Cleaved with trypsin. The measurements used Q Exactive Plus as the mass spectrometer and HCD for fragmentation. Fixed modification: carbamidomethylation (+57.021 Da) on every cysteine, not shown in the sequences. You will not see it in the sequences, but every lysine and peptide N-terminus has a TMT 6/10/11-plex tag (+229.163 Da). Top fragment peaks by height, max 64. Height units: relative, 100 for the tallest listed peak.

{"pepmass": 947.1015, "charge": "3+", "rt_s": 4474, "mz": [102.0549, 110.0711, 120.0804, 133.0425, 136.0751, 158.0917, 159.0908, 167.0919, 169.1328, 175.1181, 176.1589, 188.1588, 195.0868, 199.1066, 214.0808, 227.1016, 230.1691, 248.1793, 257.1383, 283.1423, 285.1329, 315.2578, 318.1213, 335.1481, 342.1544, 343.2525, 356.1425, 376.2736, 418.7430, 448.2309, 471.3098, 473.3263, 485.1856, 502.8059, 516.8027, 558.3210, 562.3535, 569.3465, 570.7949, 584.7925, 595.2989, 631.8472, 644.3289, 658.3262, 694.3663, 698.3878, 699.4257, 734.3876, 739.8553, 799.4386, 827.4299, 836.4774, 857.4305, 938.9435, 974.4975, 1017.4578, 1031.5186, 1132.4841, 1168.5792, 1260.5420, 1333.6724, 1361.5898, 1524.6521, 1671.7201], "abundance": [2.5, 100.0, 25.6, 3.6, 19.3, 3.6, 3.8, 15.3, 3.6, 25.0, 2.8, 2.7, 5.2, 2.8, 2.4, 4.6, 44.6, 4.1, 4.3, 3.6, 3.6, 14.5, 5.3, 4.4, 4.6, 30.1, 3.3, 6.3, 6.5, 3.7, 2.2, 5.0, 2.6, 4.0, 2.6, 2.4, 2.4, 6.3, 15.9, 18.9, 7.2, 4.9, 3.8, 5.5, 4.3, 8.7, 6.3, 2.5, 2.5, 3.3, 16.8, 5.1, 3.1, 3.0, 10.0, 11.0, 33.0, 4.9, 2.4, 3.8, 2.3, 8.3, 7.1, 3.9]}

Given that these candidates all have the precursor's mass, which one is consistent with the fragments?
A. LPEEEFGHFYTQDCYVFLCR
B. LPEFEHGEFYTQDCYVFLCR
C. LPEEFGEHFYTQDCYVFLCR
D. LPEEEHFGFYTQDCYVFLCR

The answer is A, LPEEEFGHFYTQDCYVFLCR. Ion matches (b and y): 22 for A, 18 for B, 20 for C and 20 for D.

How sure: almost certain, 99%
Assigned peaks:
m/z 110.07: H immonium
m/z 230.17: tag ion
m/z 1031.52: b7
m/z 343.25: b1
m/z 120.08: F immonium
m/z 175.12: y1
m/z 136.08: Y immonium
m/z 584.79: b8^2
m/z 827.43: b5
m/z 167.09: int. GH-CO
m/z 315.26: a1
m/z 1017.46: y7
m/z 974.50: b6
m/z 698.39: b4
m/z 1361.59: y10
m/z 595.30: y4
m/z 1524.65: y11
m/z 569.35: b3
m/z 658.33: b9^2
m/z 318.12: y2-NH3
m/z 195.09: int. GH
m/z 1132.48: y8
m/z 227.10: int. PE
m/z 342.15: int. FGH
m/z 335.15: y2
m/z 257.14: int. HF-CO
m/z 694.37: y5
m/z 1671.72: y12
m/z 1260.54: y9
m/z 448.23: y3
m/z 133.04: C(cam) immonium
m/z 285.13: int. HF
m/z 158.09: y1-NH3
m/z 799.44: a5
m/z 356.14: int. PEE
m/z 857.43: y6
m/z 199.11: int. PE-CO
m/z 485.19: int. PEEE
m/z 739.86: b10^2
m/z 102.05: E immonium
m/z 1168.58: b8